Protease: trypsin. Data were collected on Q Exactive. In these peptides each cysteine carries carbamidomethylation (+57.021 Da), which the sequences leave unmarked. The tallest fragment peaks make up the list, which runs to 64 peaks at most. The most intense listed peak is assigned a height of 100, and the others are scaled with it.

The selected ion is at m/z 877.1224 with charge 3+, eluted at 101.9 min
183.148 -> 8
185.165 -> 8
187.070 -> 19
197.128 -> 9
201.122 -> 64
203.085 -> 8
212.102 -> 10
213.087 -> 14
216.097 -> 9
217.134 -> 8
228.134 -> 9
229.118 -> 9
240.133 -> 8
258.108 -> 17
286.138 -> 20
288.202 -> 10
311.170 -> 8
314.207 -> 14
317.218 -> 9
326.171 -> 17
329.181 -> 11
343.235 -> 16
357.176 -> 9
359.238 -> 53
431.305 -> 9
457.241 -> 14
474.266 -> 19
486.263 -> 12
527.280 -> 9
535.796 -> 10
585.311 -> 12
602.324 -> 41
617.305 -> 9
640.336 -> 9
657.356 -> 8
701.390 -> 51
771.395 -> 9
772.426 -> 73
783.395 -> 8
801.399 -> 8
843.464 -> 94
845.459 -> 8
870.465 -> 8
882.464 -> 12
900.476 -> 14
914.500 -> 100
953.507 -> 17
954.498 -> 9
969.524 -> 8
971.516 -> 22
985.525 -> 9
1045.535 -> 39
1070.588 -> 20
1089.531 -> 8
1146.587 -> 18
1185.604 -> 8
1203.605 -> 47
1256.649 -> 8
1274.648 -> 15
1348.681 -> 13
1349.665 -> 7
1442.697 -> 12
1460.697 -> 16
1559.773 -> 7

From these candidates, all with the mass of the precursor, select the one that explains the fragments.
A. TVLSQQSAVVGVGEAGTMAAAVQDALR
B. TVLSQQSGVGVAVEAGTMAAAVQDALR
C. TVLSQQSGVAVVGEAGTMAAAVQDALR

C, TVLSQQSGVAVVGEAGTMAAAVQDALR. b and y ions matched in the spectrum: 18 for A, 17 for B and 21 for C.

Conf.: secure
Peak annotations: 187.070 = GE internal, 201.122 = b2, 203.085 = MA internal, 216.097 = SQ internal, 228.134 = VQ internal, 258.108 = GEA internal, 286.138 = VGE internal, 288.202 = y2, 311.170 = LSQ-H2O internal, 314.207 = b3, 329.181 = LSQ internal, 357.176 = VGEA internal, 359.238 = y3, 457.241 = y4-NH3, 474.266 = y4, 602.324 = y5, 640.336 = b6-NH3, 657.356 = b6, 701.390 = y6, 771.395 = y16-H2O++, 772.426 = y7, 783.395 = b8-H2O, 801.399 = b8, 843.464 = y8, 882.464 = b9-H2O, 900.476 = b9, 914.500 = y9, 953.507 = b10-H2O, 971.516 = b10, 1045.535 = y10, 1070.588 = b11, 1146.587 = y11, 1185.604 = y12-H2O, 1203.605 = y12, 1256.649 = y13-H2O, 1274.648 = y13, 1442.697 = y15-H2O, 1460.697 = y15, 1559.773 = y16